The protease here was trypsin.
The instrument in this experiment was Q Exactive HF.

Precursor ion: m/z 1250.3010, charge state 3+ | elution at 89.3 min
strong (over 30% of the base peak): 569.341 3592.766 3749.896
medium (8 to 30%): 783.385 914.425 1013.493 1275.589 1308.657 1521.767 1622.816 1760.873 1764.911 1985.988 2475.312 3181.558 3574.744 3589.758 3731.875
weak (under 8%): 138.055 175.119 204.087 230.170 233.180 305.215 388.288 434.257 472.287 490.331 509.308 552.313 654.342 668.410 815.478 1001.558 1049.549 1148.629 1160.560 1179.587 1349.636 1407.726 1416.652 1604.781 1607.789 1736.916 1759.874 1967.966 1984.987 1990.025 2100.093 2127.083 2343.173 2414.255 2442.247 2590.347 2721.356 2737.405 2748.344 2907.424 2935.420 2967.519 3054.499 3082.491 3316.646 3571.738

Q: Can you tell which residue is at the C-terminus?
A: Arginine [R].

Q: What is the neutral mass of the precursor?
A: From (m/z − 1.00728) × 3 we get 3747.881 Da.

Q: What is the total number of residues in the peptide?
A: It contains 26 residues.

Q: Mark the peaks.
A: 175.12 [y1+ +R]; 472.29 [y4+ +PSL]; 569.34 [y5+ +P]; 668.41 [y6+ +V]; 815.48 [y7+ +F]; 1001.56 [y8+ +W]; 1148.63 [y9+ +F]; 1308.66 [y10+ +C(+57.02)]; 1407.73 [y11+ +V]; 1521.77 [y12+ +N]; 1622.82 [y13+ +T]; 1759.87 [y14+ +H]; 1984.99 [y16+ +PQ]; 434.26 [b1+ +(+304.21)-E]; 654.34 [b3+ +GY]; 783.39 [b4+ +E]; 914.43 [b5+ +M]; 1013.49 [b6+ +V]; 1160.56 [b7+ +F]; 1275.59 [b8+ +D]; 1764.91 [b10+ +GK(+304.21)]; 1990.03 [b12+ +PQ]; 2127.08 [b13+ +H]; 2748.34 [b18+]; 552.31 [y5-NH3+]; 1967.97 [y16-NH3+]; 1736.92 [a10+]; 490.33 [int. GK(+304.21)]; 305.22 [cleaved tag]

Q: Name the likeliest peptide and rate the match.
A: (+304.21)-EGYEMVFDGK(+304.21)PQHTNVC(+57.02)FWFVPPSLR
Chance of being right: 0.99